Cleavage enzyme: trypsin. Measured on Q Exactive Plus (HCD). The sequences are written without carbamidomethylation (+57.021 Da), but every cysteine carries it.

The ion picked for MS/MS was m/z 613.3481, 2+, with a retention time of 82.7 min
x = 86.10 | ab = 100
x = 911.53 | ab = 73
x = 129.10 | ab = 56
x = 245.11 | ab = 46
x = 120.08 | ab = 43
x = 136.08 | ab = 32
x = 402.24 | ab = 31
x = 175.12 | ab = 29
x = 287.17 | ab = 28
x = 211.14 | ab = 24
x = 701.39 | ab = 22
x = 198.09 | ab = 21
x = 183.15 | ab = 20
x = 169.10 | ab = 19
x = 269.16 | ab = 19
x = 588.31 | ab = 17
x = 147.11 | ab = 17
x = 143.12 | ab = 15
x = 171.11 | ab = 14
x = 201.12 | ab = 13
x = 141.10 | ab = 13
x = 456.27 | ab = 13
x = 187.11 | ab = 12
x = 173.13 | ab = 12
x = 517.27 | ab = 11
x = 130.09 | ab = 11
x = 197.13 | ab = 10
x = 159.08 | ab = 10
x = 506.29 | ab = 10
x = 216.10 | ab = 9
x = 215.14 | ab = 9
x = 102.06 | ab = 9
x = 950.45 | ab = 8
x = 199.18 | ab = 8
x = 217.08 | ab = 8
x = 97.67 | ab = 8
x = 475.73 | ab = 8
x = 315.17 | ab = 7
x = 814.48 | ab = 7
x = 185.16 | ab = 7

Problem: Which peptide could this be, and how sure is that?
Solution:
1) GTGVPLIADGGIR (almost certain)

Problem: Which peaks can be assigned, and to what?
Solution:
| m/z | ion |
|---|---|
| 175.12 | y(1) +R |
| 402.24 | y(4) +GGI |
| 517.27 | y(5) +D |
| 588.31 | y(6) +A |
| 701.39 | y(7) +I |
| 814.48 | y(8) +L |
| 911.53 | y(9) +P |
| 456.27 | y(9)^2 |
| 159.08 | b(2) +GT |
| 216.10 | b(3) +G |
| 315.17 | b(4) +V |
| 198.09 | b(3)-H2O |
| 287.17 | a(4) |
| 143.12 | internal-GI-CO |
| 171.11 | internal-GI |
| 183.15 | internal-PL-CO |
| 197.13 | internal-VP |
| 211.14 | internal-PL |
| 86.10 | immonium L/I |

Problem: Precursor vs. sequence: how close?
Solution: The calculated m/z is 613.3486, so the error is -0.8 ppm.

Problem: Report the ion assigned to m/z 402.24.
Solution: The identity of the m/z 402.24 peak is y(4): the last 4 residues (GGIR), charge 1+.